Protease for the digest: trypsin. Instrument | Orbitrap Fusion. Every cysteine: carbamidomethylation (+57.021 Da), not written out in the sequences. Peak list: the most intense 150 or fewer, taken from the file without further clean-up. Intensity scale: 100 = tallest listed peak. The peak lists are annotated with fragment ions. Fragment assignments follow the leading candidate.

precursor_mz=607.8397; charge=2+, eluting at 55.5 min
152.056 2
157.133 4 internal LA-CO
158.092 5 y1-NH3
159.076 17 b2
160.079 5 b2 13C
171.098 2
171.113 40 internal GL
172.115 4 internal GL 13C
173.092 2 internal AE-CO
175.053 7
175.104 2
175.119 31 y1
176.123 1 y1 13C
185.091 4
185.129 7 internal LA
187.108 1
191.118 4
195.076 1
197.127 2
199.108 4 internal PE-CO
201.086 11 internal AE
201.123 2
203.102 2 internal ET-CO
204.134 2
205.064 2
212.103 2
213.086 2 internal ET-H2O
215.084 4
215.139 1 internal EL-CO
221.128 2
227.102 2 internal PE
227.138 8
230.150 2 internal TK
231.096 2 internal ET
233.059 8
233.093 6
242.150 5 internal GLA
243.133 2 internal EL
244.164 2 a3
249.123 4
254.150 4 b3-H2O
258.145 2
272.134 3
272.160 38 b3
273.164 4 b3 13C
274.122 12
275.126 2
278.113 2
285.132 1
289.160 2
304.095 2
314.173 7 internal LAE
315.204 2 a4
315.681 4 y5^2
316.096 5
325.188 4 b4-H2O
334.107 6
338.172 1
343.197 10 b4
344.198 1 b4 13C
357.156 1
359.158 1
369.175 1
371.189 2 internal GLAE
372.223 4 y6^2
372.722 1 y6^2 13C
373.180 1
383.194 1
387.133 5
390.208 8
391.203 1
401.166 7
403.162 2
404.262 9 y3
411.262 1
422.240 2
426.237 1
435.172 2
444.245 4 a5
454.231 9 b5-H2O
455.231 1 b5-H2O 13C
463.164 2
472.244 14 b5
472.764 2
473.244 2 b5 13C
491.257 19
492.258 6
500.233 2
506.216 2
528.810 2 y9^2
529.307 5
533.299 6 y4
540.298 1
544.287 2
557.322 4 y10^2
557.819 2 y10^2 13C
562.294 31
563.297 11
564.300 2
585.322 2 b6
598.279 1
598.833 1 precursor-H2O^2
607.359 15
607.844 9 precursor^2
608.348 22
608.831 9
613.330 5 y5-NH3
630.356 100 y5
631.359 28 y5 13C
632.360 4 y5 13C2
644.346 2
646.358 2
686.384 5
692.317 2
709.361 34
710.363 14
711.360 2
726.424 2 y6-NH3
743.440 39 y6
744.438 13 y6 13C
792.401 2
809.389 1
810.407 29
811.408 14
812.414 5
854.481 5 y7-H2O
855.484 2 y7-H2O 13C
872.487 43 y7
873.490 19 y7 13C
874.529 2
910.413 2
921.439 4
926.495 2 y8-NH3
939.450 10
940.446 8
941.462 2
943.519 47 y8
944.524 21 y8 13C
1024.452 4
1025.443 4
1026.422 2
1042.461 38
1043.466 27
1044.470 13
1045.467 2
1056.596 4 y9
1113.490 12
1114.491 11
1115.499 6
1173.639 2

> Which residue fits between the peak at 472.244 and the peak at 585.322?
The match is leucine or isoleucine (L/I): gap 113.078, residue mass 113.084.

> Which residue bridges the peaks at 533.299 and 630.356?
Measured gap 97.057 versus residue mass 97.053: a match to proline (P).

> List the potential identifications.
TGLAELPETKR
P(correct): 99%
Alternative assignments: none close

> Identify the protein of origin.
site-specific DNA-methyltransferase (adenine-specific) (hsdM, Q5LPW6, Ruegeria pomeroyi), residues 562 to 572.

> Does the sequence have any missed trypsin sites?
1 missed: after K10.

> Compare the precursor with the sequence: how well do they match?
Computed m/z 607.8406, giving -1.5 ppm error.

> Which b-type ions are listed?
b2, b3, b4, b5 and b6.